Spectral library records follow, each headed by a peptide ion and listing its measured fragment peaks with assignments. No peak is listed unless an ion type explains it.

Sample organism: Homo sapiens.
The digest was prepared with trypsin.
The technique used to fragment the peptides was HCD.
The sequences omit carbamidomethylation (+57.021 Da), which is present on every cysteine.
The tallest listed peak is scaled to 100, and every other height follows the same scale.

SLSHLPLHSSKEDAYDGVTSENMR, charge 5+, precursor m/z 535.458
110.072 25 immonium H
136.076 54 immonium Y
158.093 7 y1-17
161.092 11 int TS-28
171.077 11 int TS-18
173.129 64 a2
175.119 37 y1
189.087 17 int TS
199.072 6 int SE-18
201.124 17 b2
217.082 9 int SE
223.156 7 int HL-28
225.098 36 int SH
251.150 15 int HL
279.097 6 int YD
289.132 6 y2-17
306.159 18 y2
318.642 7 y5(2+)
320.171 6 int LSH-18
338.182 27 int LSH
369.167 8 y6(2+)
403.176 16 y3-17
407.203 11 b4-18
420.203 74 y3
425.215 15 b4
443.252 6 b8(2+)
510.306 15 a5
520.287 9 b5-18
531.233 15 y4-18
538.299 38 b5
549.246 65 y4
613.297 7 b17(3+)
618.266 11 y5-18
619.257 7 y5-17
636.277 100 y5
737.324 31 y6
748.443 9 b7
751.884 9 b14(2+)
833.418 7 b15(2+)
919.440 9 b17(2+)
Probability correct: 98%